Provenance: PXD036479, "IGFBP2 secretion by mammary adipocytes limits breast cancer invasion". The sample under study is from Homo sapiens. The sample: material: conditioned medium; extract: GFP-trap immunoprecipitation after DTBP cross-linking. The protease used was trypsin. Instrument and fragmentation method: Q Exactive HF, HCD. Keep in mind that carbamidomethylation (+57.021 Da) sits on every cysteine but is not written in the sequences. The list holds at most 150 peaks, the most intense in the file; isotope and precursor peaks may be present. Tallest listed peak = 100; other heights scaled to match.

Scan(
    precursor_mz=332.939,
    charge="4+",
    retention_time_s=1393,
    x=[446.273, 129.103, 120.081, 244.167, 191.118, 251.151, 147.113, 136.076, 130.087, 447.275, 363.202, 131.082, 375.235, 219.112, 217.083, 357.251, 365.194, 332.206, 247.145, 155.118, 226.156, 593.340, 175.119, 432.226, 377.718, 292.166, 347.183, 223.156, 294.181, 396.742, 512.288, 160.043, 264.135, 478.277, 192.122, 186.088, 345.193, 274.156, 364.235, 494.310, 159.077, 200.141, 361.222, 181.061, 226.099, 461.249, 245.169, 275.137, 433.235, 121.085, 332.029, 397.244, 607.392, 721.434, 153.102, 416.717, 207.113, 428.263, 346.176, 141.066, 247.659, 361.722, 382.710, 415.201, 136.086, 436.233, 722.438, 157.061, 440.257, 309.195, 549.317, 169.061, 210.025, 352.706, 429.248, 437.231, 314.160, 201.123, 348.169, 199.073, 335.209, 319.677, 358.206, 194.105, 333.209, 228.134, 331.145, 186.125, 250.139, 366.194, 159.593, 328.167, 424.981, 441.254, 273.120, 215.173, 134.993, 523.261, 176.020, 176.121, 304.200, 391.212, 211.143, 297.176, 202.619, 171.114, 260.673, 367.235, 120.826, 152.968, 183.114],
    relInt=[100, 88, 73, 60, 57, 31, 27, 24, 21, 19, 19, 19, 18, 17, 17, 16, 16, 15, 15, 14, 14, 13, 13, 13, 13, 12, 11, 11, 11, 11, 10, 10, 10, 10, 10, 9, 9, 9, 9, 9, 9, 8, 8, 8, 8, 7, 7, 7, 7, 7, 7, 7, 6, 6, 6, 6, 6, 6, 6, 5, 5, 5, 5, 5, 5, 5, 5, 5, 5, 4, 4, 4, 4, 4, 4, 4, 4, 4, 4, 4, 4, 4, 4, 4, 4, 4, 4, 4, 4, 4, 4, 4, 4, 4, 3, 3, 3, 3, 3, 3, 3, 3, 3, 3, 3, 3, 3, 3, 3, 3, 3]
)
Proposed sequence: KYASSANLHLPK
Reliability: 0.99
Modifications: none
Chemical formula: C60H97N17O17
Monoisotopic mass: 1327.7248 Da
Explained intensity: 37%
Cleavages seen: 10 of 11
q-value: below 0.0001
Protein: Alpha-1-antiproteinase (SERPINA1, P34955)
Species: Bos taurus
Observed mass: 1327.727 Da
Stretches of unproven order: K1-Y2
Interpreted peaks:
mz,ion
129.10,y1-H2O
130.09,y1-NH3
136.08,immonium Y
147.11,y1
226.16,y2-H2O
244.17,y2
245.17,y2 iso1
247.66,y4 2+
273.12,internal-SAN
274.16,b2-H2O
275.14,b2-NH3
292.17,b2
304.20,y5 2+
335.21,a3
345.19,b3-H2O
346.18,b3-NH3
352.71,y6-NH3 2+
357.25,y3
361.22,y6 2+
361.72,y6 2+ iso1
363.20,b3
364.24,internal-LHL
365.19,internal-NLH
366.19,internal-NLH iso1
396.74,y7 2+
397.24,y7 2+ iso1
432.23,b4-H2O
436.23,internal-ANLH
440.26,y8 2+
478.28,internal-NLHL
494.31,y4
607.39,y5
721.43,y6
722.44,y6 iso1